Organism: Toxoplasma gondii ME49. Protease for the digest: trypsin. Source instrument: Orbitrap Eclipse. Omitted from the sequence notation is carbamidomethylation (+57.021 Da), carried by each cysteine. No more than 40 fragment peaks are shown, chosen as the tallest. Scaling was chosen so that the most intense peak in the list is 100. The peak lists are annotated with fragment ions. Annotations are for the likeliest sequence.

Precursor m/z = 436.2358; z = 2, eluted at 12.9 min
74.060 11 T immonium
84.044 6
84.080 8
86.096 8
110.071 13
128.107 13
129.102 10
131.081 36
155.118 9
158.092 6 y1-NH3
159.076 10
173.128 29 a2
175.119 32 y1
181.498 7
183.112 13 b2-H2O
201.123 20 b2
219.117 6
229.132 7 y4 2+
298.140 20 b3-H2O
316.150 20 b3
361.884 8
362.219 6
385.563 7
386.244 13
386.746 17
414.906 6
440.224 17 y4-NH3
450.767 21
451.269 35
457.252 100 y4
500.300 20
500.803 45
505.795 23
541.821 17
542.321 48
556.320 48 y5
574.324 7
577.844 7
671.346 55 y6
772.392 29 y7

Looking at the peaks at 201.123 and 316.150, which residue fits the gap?
Subtraction gives 115.027, which matches the residue mass of aspartate (D) (115.027).

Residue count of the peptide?
8 residues long.

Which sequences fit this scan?
1. VTDVPANR, 0.99